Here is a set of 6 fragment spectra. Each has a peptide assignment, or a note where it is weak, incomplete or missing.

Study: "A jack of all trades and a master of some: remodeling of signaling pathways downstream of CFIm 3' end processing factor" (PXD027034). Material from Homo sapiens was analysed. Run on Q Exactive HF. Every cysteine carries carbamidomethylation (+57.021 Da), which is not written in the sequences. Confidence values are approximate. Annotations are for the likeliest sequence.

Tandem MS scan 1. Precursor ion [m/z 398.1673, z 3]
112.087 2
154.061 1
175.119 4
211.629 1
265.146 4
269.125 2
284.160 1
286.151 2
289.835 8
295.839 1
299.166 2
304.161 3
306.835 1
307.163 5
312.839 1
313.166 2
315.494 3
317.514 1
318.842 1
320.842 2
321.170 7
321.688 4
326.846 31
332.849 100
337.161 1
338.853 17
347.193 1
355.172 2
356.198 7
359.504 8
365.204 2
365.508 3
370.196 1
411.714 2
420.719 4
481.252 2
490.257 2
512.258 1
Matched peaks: none
Candidate: no peptide assigned

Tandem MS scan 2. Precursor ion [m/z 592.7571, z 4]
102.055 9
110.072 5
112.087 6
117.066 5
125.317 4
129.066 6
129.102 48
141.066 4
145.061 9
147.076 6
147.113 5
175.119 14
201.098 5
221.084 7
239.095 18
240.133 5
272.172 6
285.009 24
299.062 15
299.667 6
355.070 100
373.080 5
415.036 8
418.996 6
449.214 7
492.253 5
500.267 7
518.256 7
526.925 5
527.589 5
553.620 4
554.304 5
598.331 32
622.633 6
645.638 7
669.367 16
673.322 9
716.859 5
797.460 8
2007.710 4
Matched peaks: none
Candidate: unknown

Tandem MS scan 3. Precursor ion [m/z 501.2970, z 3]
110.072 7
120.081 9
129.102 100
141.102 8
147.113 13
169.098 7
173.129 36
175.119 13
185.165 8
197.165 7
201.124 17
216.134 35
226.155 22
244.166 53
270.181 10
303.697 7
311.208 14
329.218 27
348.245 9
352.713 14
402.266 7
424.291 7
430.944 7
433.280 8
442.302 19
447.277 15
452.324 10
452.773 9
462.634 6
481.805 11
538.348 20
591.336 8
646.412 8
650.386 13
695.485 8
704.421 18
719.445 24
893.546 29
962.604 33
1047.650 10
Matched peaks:
- 147.113: y1 +K
- 244.166: y2 +P
- 695.485: y6
- 348.245: y6++
- 201.124: b2 +LS
- 329.218: b3 +K
- 442.302: b4 +I
- 270.181: b5++ +P
- 129.102: y1-H2O
- 226.155: y2-H2O
- 452.324: y4-H2O
- 433.280: y8-H3PO4++
- 962.604: y9-H3PO4
- 481.805: y9-H3PO4++
- 538.348: y10-H3PO4++
- 311.208: b3-H2O
- 424.291: b4-H2O
- 1047.650: b10-H3PO4
- 173.129: a2
- 216.134: internal-SK
Candidate: LSKIPST[Phospho]PKLIPK (confidence 0.80); or LSKIPS[Phospho]TPKLIPK (confidence 0.15)
These differ only in where the modification sits.
Organism: Homo sapiens

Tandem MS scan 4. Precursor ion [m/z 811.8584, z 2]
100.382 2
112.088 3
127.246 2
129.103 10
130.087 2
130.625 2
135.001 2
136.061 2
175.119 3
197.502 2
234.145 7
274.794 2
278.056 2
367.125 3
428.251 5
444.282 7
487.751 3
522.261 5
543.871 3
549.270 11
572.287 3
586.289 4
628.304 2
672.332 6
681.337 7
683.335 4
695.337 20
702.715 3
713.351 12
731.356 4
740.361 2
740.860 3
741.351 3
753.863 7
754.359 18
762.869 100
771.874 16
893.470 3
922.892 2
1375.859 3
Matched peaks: none
Candidate: not identified

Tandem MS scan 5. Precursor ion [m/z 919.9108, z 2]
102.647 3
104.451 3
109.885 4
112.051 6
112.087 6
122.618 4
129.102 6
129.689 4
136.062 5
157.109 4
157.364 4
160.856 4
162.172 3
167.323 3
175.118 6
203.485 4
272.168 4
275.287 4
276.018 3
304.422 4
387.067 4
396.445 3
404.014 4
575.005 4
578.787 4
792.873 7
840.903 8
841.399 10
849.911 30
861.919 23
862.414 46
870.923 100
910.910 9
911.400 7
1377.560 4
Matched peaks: none
Candidate: none found

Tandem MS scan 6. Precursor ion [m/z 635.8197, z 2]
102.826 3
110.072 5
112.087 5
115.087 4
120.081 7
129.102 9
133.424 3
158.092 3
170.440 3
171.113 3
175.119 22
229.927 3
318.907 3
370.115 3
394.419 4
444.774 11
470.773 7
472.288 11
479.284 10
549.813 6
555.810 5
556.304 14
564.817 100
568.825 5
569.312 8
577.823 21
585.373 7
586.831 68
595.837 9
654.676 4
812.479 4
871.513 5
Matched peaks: none
Candidate: no reliable match